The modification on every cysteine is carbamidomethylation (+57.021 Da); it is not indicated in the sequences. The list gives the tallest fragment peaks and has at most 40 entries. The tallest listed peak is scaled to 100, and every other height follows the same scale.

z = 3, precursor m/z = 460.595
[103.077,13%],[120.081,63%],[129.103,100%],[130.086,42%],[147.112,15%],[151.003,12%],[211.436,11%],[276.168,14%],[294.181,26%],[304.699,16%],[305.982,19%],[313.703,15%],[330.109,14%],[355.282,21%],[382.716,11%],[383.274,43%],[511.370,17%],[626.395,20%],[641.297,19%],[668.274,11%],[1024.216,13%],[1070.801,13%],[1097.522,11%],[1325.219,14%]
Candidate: RLIKDLESMFK - 0.99
Elemental formula: C62H106N16O17S | Cleavages seen: 6 of 10 | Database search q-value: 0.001 | Protein match: EF-hand domain-containing protein D1 (EFHD1, Q9BUP0) | Position in protein: 90-100 | Species: Homo sapiens | Order not shown by the fragments: R1-I3, E7-M9
What each peak is: y1 147.112, y2 294.181, y5 641.297, b3 383.274, b4 511.370, b5 626.395, b5++ 313.703, y1-H2O 129.103, y1-NH3 130.086, y2-H2O 276.168, b5-H2O++ 304.699, a3 355.282, Imm-F 120.081

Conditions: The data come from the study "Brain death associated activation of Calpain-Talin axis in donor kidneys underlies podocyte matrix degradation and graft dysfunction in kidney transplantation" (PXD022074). Source species: Homo sapiens. The enzyme used for digestion was trypsin. What were the spectra measured on? Q Exactive HF.